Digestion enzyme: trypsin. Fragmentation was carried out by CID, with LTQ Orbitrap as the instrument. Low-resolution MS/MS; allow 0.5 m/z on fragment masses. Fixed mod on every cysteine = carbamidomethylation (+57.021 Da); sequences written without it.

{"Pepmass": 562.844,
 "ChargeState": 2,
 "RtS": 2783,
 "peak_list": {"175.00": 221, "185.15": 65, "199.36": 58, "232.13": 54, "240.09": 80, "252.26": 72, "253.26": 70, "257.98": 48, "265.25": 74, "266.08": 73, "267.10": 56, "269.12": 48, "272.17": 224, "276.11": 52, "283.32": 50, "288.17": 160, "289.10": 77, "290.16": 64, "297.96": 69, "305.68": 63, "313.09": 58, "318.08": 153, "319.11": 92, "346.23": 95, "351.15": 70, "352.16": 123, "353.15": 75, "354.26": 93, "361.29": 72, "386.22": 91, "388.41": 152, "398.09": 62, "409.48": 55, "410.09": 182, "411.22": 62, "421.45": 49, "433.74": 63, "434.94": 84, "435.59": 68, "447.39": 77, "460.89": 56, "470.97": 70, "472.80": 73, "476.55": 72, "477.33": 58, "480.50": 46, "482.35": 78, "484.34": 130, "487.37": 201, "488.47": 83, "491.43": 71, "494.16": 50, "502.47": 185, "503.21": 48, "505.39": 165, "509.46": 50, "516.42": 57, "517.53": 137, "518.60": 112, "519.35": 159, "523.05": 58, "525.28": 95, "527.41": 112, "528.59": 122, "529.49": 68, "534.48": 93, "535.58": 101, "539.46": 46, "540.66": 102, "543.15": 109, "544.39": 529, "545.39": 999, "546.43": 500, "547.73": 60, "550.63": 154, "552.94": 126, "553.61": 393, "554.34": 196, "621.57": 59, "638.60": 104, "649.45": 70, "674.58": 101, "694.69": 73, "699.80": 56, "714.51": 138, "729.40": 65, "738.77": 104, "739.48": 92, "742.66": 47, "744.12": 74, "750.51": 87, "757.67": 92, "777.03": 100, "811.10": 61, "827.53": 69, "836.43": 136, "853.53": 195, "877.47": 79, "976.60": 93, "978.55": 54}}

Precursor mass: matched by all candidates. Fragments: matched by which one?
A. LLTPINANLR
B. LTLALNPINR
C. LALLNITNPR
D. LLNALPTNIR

C
Matched b and y ions: 4 for A, 3 for B, 14 for C and 4 for D.

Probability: 99%
Ions assigned:
- y1, 175.00
- b2, 185.15
- y2, 272.17
- y3, 386.22
- y4, 487.37
- y4 isotope, 488.47
- b5, 525.28
- p-H2O++, 553.61
- b6, 638.60
- y6, 714.51
- b7, 739.48
- y7, 827.53
- b8-NH3, 836.43
- b8, 853.53